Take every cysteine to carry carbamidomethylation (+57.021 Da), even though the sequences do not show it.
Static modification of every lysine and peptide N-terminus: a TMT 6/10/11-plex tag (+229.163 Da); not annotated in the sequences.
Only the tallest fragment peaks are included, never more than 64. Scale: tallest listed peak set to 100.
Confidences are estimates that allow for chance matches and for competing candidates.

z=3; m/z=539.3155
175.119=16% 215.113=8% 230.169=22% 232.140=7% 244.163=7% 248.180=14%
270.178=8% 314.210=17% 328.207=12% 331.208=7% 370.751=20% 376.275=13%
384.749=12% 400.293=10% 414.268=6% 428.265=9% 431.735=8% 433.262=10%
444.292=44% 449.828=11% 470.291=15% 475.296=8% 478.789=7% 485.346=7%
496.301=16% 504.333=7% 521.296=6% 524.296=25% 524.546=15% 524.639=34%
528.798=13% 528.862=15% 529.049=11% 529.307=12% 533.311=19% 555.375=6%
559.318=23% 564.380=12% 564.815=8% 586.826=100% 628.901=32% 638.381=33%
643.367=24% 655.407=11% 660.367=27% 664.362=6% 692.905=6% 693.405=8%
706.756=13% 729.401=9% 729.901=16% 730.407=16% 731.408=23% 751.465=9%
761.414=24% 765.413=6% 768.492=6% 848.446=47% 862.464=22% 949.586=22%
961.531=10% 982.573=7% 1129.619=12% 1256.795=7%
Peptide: RTPAISTTDLVGR - almost certain
Modified residues: only the fixed ones | Theoretical neutral mass: 1614.9256 Da | Intensity explained: 53% | Protein's organism: Chaetomium thermophilum | Neutral mass: 1614.925 Da | Order not shown by the fragments: R1-T2, P3-A4
Peaks accounted for: 175.119 y1+ | 215.113 y2-NH3+ | 230.169 whole tag | 232.140 y2+ | 244.163 b2++ | 270.178 internal LVG | 328.207 b4++ | 331.208 y3+ | 384.749 b5++ | 428.265 b6++ | 444.292 y4+ | 470.291 b2-NH3+ | 478.789 b7++ | 533.311 p-H2O+++ | 559.318 y5+ | 586.826 b9++ | 638.381 b4-NH3+ | 643.367 b10++ | 655.407 b4+ | 660.367 y6+ | 692.905 b11++ | 693.405 b11++ M+1 | 751.465 b5-NH3+ | 761.414 y7+ | 768.492 b5+ | 848.446 y8+ | 961.531 y9+ | 1129.619 y11+

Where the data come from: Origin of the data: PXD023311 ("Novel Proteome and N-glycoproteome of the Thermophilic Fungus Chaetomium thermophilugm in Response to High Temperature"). The sample comes from Thermochaetoides thermophila. Recorded for this sample: strain: CGMCC 3.17990; material: mycelium; medium: CCM medium; time: 3 days growth; temperature: 30, 50 and 55 °C mixed in one TMT set; fraction: 18. Digestion was done with trypsin. The instrument in this experiment was Q Exactive Plus; ions were fragmented by HCD.